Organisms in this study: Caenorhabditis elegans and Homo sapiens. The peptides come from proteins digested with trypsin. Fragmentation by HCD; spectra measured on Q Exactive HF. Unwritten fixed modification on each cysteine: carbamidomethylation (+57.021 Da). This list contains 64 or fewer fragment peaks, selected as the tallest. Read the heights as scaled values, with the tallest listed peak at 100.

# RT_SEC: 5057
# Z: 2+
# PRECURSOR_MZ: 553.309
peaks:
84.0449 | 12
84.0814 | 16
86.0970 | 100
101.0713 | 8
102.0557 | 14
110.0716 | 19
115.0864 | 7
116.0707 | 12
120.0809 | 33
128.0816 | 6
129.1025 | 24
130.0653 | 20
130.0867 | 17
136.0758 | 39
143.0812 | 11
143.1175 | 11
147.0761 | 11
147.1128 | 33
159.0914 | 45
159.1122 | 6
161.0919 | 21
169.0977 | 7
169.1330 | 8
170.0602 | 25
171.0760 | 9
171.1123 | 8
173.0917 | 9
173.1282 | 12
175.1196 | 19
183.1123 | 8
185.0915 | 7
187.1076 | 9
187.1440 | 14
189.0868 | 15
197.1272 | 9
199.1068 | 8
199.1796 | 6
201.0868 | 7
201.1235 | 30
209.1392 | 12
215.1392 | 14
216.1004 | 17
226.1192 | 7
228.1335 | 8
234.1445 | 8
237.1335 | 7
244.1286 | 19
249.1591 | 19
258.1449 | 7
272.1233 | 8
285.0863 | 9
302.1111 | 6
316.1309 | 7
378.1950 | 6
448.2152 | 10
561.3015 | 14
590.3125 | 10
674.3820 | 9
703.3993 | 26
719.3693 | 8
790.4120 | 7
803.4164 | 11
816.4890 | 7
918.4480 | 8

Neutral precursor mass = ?
Multiplying (m/z − 1.00728) by 2 gives a neutral mass of 1104.603 Da.

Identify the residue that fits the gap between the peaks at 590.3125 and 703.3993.
The observed gap, 113.0868, agrees with the residue mass of leucine or isoleucine (L/I), 113.0841.

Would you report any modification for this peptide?
No, none to report.

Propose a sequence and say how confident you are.
1. TSTILNSLEK - 99%

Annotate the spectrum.
  84.0449 immonium E-H2O
  84.0814 immonium K-NH3
  86.0970 immonium L/I
  102.0557 immonium E
  129.1025 y1-H2O
  130.0867 y1-NH3
  147.1128 y1
  161.0919 a2
  171.0760 b2-H2O
  189.0868 b2
  258.1449 y2-H2O
  272.1233 b3-H2O
  590.3125 y5
  703.3993 y6
  816.4890 y7